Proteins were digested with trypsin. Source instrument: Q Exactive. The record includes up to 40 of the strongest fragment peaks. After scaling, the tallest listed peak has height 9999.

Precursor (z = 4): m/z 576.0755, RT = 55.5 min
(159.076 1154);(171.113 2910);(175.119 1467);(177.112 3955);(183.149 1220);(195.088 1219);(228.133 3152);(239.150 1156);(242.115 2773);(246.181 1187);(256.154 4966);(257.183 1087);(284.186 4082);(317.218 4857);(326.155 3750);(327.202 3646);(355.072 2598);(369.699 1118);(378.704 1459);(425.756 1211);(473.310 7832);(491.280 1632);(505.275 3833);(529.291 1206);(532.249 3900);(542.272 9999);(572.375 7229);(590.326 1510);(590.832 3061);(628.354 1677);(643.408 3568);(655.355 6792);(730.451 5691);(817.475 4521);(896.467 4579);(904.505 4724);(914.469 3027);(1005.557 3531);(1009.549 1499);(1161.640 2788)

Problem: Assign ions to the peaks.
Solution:
159.076	internal TG
171.113	internal GI
195.088	b2
228.133	internal AVG
246.181	y2
317.218	y3
327.202	internal AVGV
369.699	b7-18(2+)
378.704	b7(2+)
473.310	y5
505.275	b10-18(2+)
542.272	b5
572.375	y6
590.326	b12-18(2+)
643.408	y7
655.355	b6
730.451	y8
817.475	y9
896.467	b9-18
904.505	y10
914.469	b9
1005.557	y11
1009.549	b10-18
1161.640	y13

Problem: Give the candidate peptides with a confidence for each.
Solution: HGIYALTGTIIGVTSSSAVGVAVK
Confidence: 99%
Next best: none close

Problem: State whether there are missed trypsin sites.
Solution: Missed sites: 0.

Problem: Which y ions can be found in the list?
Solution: y2, y3, y5, y6, y7, y8, y9, y10, y11 and y13.

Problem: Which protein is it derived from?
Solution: Lipoprotein (MXAN_6720, Q1CXN6), residues 92 to 115.

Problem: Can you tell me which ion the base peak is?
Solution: The peak at m/z 542.272 is b5: the first 5 residues (HGIYA), charge 1+.